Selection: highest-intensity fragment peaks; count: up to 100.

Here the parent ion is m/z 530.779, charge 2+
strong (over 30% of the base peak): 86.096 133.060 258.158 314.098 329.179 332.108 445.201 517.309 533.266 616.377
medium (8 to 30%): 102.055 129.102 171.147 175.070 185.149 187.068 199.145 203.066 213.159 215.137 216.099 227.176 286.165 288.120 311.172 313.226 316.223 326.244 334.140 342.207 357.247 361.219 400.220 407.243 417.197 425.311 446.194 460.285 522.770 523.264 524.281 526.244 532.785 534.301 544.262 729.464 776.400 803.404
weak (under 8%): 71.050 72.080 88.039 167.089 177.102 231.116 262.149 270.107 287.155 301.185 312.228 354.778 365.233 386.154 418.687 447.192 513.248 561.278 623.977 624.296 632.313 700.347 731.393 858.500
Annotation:
262.149: y2 +SR
361.219: y3 +V
460.285: y4 +V
517.309: y5 +G
616.377: y6 +V
729.464: y7 +L
365.233: y7^2
858.500: y8 +E
203.066: b2 +DS
332.108: b3 +E
445.201: b4 +L
544.262: b5 +V
700.347: b7 +GV
314.098: b3-H2O
526.244: b5-H2O
88.039: a1
175.070: a2
417.197: a4
199.145: VV internal
213.159: LV internal
72.080: imm(V)
86.096: imm(L/I)
102.055: imm(E)
Candidate peptides:
1. DSELVGVVSR | 90%
Modified residues: none
Molecular formula: C44H77N13O17
Monoisotopic mass: 1059.5560 Da
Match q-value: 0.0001
From protein: Signal transduction protein with CBS domains (MEALZ_2225, G4STF5)
Taxon: Methylotuvimicrobium alcaliphilum
Measured neutral mass: 1059.543 Da
Stretches of unproven order: D1-S2, S9-R10

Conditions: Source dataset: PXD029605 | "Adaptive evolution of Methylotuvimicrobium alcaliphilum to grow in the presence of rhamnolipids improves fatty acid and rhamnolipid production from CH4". The sample was sourced from Methylotuvimicrobium alcaliphilum 20Z. Sample conditions: material: cells; medium: Pi medium with methane. The protease used was trypsin. These spectra were measured on 6550 iFunnel Q-TOF LC/MS.